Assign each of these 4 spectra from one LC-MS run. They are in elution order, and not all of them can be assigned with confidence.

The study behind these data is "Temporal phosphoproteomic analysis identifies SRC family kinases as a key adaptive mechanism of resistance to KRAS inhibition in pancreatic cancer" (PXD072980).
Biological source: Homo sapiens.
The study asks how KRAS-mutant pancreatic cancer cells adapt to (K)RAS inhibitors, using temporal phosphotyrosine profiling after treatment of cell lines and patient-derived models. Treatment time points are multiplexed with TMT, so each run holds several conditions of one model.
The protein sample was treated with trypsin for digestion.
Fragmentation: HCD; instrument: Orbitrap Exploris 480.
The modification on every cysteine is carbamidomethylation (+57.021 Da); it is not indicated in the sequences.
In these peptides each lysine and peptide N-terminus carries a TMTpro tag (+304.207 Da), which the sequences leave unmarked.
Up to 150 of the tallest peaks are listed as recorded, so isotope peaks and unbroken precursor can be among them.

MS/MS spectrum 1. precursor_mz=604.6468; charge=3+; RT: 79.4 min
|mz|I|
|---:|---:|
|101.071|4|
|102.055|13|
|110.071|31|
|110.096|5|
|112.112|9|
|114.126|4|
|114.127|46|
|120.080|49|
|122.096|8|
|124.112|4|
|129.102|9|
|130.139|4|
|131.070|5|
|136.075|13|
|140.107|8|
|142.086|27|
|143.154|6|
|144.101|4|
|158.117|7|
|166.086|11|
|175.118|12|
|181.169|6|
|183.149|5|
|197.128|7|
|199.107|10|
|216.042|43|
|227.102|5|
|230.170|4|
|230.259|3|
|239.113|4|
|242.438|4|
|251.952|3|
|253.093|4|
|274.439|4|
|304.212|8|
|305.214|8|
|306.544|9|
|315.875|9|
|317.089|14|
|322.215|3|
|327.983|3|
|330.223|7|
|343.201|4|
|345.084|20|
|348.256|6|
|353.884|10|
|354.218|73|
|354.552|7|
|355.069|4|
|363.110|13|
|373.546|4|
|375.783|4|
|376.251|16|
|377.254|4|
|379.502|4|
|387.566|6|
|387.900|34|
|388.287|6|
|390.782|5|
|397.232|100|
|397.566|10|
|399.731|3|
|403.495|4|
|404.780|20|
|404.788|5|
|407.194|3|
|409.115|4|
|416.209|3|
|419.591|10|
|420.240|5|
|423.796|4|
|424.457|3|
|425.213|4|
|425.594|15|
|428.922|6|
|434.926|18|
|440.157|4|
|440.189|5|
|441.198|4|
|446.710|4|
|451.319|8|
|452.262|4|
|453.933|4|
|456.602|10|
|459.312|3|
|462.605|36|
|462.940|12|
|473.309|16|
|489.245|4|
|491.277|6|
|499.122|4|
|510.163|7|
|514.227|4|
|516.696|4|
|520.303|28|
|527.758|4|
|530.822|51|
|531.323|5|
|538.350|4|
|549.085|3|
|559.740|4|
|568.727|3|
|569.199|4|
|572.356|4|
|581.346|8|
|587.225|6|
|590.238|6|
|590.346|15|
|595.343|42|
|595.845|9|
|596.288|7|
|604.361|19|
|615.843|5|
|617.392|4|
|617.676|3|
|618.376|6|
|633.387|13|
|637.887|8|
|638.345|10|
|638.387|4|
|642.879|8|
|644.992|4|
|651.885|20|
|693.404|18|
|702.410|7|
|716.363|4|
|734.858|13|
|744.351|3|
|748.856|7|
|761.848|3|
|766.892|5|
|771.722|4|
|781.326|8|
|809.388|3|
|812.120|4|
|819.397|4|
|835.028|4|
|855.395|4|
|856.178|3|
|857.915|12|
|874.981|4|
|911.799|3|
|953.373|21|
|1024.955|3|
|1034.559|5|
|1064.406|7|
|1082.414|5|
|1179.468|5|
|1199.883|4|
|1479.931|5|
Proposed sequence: AKHDELTY(+79.97)F 99%
Elemental formula: C68[13C]14H125N14[15N]4O25P | Theoretical neutral mass: 1810.9152 Da | Taxon: Homo sapiens
Peak labels:
102.055 → imm(E)
110.071 → imm(H)
120.080 → imm(F)
130.139 → reporter ion
136.075 → imm(Y)
166.086 → y1
216.042 → imm(Y(ph))
305.214 → cleaved tag
348.256 → a1
376.251 → b1
377.254 → b1 iso1
404.780 → b2 2+
409.115 → y2
473.309 → b3 2+
510.163 → y3
530.822 → b4 2+
531.323 → b4 2+ iso1
595.343 → b5 2+
595.845 → b5 2+ iso1
642.879 → b6-H2O 2+
651.885 → b6 2+
693.404 → b7-H2O 2+
702.410 → b7 2+

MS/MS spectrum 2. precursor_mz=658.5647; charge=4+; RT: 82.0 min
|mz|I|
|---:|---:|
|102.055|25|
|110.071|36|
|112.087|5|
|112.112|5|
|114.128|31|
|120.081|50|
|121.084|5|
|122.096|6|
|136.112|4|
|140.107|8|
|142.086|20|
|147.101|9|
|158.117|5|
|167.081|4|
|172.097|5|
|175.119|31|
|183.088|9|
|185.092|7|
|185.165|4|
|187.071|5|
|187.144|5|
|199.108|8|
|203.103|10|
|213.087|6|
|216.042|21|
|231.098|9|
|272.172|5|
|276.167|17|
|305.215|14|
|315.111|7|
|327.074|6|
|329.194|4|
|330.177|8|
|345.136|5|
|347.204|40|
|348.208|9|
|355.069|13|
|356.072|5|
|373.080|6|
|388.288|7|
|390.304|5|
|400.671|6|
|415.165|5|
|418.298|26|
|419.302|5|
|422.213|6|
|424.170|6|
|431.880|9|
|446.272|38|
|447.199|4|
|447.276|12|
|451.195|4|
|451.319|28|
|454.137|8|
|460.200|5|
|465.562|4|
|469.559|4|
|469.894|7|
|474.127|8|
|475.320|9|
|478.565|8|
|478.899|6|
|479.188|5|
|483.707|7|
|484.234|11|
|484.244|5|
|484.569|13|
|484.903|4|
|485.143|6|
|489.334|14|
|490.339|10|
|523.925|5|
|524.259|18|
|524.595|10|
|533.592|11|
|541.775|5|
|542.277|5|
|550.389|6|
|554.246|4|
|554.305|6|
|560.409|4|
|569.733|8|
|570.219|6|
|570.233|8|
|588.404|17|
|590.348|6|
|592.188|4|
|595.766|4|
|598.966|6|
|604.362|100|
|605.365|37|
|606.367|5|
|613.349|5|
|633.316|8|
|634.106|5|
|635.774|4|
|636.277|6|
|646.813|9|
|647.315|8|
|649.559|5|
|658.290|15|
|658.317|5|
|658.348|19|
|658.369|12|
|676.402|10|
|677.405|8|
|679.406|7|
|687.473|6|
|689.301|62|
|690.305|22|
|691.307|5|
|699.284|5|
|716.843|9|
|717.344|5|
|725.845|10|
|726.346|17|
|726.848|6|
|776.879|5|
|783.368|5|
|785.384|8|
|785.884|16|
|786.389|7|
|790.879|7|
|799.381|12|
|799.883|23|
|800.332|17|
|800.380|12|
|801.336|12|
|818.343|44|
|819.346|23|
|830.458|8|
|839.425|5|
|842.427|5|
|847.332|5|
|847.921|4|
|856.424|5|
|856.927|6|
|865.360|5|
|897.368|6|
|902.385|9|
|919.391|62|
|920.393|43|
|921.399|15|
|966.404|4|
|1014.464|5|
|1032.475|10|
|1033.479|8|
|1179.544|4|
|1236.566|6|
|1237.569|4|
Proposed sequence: SLGDLPEGPEDQAVTEY(+79.97)VATR 90%
Elemental formula: C104[13C]7H177N26[15N]2O43P | Theoretical neutral mass: 2630.2437 Da | Taxon: Homo sapiens
Peak labels:
102.055 → imm(E)
112.087 → imm(R-NH3)
175.119 → y1
216.042 → imm(Y(ph))
276.167 → y2
305.215 → cleaved tag
329.194 → y3-H2O
330.177 → y3-NH3
347.204 → y3
348.208 → y3 iso1
400.671 → y6-H2O 2+
446.272 → y4
447.276 → y4 iso1
451.195 → y7-H2O 2+
460.200 → y7 2+
474.127 → TEY(+79.97) internal
689.301 → y5
690.305 → y5 iso1
691.307 → y5 iso2
800.332 → y6-H2O
801.336 → y6-H2O iso1
818.343 → y6
819.346 → y6 iso1
919.391 → y7
920.393 → y7 iso1
921.399 → y7 iso2

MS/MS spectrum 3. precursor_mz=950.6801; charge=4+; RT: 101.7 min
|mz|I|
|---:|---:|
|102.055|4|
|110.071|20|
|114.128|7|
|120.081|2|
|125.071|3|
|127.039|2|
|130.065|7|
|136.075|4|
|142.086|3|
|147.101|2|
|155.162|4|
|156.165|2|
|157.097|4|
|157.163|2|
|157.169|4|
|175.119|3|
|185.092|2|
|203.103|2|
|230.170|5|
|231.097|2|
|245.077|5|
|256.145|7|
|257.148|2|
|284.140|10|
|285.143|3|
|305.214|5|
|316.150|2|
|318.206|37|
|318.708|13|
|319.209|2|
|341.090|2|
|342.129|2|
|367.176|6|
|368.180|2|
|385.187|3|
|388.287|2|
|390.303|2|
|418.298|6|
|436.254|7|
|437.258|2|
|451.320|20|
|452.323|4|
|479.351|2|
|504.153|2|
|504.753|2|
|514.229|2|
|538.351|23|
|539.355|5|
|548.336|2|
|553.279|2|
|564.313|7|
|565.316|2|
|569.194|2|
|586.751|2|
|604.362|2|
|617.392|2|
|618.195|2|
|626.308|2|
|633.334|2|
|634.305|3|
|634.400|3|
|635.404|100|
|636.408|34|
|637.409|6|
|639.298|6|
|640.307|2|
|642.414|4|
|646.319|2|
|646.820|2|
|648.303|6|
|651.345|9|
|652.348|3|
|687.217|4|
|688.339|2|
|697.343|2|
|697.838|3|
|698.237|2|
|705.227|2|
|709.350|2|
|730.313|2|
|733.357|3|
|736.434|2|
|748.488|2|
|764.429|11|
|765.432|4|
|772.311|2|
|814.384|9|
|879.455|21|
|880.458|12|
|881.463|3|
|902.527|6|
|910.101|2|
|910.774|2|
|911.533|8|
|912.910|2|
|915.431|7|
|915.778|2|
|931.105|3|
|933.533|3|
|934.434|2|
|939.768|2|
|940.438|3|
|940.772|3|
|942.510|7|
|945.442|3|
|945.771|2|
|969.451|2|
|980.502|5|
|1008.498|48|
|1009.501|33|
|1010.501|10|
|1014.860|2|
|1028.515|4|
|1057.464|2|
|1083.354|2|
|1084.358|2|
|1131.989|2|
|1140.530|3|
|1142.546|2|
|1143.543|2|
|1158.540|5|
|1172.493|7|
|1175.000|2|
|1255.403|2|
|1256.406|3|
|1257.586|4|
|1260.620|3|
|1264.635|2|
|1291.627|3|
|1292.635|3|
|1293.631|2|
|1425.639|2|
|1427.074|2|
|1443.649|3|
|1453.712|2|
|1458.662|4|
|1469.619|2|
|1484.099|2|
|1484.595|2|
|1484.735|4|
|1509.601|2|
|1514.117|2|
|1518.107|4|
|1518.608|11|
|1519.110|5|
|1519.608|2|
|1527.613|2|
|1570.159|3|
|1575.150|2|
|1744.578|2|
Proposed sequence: MQSLDEPWTEEEGDGSDHPYY(+79.97)NSIPSK 45%; or MQSLDEPWTEEEGDGSDHPY(+79.97)YNSIPSK 40%; or anything else 15%
Taxon: Homo sapiens
Peak labels for the leading candidate:
102.055 → imm(E)
110.071 → imm(H)
136.075 → imm(Y)
157.097 → PS-CO internal
185.092 → PS internal
203.103 → TE-CO internal
231.097 → TE internal
245.077 → DE internal
256.145 → PW-CO internal
257.148 → PW-CO internal iso1
284.140 → PW internal
285.143 → PW internal iso1
305.214 → cleaved tag
316.150 → SLD internal
318.206 → y3 2+
318.708 → y3 2+ iso1
319.209 → y3 2+ iso2
342.129 → DEP internal
367.176 → PWT-H2O internal
368.180 → PWT-H2O internal iso1
385.187 → PWT internal
436.254 → b1
437.258 → b1 iso1
451.320 → y1
452.323 → y1 iso1
504.153 → PYY(+79.97) internal
514.229 → EPWT internal
538.351 → y2
539.355 → y2 iso1
564.313 → b2
565.316 → b2 iso1
617.392 → y3-H2O
618.195 → PYY(+79.97)N internal
633.334 → b3-H2O
635.404 → y3
636.408 → y3 iso1
637.409 → y3 iso2
651.345 → b3
652.348 → b3 iso1
705.227 → PYY(+79.97)NS internal
736.434 → a4
748.488 → y4
764.429 → b4
765.432 → b4 iso1
772.311 → PWTEEE internal
879.455 → b5
880.458 → b5 iso1
881.463 → b5 iso2
980.502 → a6
1008.498 → b6
1009.501 → b6 iso1
1010.501 → b6 iso2
1291.627 → b8
1292.635 → b8 iso1
1293.631 → b8 iso2
1518.107 → b23-NH3 2+
1518.608 → b23-NH3 2+ iso1
1519.110 → b23-NH3 2+ iso2
1519.608 → b23-NH3 2+ iso3

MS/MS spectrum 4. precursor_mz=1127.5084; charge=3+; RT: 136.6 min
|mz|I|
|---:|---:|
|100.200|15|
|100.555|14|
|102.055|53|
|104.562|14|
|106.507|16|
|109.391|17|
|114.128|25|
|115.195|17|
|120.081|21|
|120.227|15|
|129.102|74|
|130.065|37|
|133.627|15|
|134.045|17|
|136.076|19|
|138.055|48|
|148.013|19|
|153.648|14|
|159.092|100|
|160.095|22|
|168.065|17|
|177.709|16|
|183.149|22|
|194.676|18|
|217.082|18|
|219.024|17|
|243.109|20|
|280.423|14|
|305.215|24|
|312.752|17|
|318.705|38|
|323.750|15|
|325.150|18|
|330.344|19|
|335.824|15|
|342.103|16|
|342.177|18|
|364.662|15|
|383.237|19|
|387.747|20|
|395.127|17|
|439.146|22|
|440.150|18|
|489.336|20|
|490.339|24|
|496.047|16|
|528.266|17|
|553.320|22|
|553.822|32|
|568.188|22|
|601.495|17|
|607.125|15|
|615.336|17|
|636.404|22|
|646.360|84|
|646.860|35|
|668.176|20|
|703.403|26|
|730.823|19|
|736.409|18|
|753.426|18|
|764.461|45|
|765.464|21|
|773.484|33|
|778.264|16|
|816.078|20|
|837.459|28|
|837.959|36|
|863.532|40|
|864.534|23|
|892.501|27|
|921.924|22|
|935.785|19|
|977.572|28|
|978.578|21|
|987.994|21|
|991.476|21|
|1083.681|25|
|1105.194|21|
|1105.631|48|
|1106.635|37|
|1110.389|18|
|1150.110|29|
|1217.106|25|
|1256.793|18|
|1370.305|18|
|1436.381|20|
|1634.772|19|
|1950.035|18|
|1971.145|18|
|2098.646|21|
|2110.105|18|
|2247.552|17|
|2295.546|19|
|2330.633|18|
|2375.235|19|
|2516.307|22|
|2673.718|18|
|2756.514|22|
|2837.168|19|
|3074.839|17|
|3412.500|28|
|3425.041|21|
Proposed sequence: ALFQVNQWLTWLETAEEEES(+79.97)EEEAD 35%; or ALFQVNQWLT(+79.97)WLETAEEEESEEEAD 30%; or ALFQVNQWLTWLET(+79.97)AEEEESEEEAD 25%
Taxon: Homo sapiens
Peak labels for the leading candidate:
102.055 → imm(E)
120.081 → imm(F)
159.092 → imm(W)
160.095 → imm(W) iso1
305.215 → cleaved tag
489.336 → b2
636.404 → b3
764.461 → b4
765.464 → b4 iso1
863.532 → b5
864.534 → b5 iso1
977.572 → b6
978.578 → b6 iso1
1105.631 → b7
1106.635 → b7 iso1